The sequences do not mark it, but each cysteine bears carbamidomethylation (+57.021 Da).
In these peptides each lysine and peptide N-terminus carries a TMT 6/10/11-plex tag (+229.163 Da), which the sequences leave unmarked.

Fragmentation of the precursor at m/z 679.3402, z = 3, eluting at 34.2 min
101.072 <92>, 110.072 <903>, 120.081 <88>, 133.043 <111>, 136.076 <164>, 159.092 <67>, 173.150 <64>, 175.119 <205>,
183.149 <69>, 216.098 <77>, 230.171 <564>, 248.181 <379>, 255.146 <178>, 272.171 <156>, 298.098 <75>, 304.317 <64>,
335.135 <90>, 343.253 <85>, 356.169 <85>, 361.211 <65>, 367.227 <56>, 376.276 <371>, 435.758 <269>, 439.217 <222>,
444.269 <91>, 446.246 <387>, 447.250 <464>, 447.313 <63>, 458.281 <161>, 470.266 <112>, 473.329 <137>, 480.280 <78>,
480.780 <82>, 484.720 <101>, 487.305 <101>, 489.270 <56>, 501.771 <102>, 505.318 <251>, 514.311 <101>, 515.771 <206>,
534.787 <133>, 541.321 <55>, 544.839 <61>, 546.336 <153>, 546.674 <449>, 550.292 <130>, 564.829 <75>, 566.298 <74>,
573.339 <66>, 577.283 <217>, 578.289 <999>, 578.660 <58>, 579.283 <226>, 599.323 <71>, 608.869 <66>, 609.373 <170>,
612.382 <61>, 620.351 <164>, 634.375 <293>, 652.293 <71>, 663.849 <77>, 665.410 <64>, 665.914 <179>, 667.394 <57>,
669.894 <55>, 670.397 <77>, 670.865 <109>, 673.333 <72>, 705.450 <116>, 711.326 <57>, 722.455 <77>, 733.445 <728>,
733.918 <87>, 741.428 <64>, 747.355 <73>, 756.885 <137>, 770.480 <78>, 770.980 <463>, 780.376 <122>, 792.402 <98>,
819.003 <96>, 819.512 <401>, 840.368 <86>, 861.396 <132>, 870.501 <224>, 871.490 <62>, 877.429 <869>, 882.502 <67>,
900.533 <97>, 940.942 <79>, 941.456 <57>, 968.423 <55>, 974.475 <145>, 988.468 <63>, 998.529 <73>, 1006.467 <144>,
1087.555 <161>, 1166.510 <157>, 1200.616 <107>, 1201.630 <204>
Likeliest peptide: LGSFVHCEPCDEK (0.99)
Monoisotopic mass: 2034.9909 Da
Error: +3.9 ppm
Explained intensity: 37%
Specificity: one end was not made by the enzyme
Assigned peaks:
110.072	imm. H
877.429	y5
733.445	b5
230.171	tag ion
376.276	y1
634.375	b4
435.758	b6++
505.318	y2
870.501	b6
439.217	y5++
515.771	b7++
620.351	y3
1166.510	y7
1006.467	y6
780.376	y4
705.450	a5
133.043	imm. C(cam)
487.305	b3
120.081	imm. F
343.253	b1
673.333	parent-H2O+++
652.293	y8++
988.468	y6-H2O

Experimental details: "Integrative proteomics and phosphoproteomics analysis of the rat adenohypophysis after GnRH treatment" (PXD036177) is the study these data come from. The material is from Rattus norvegicus. Experimental condition: material: adenohypophysis; multiplexed conditions: negative control and GnRH (gonadorelin) treated. The digestion used trypsin. Fragmentation by HCD; spectra measured on Q Exactive HF.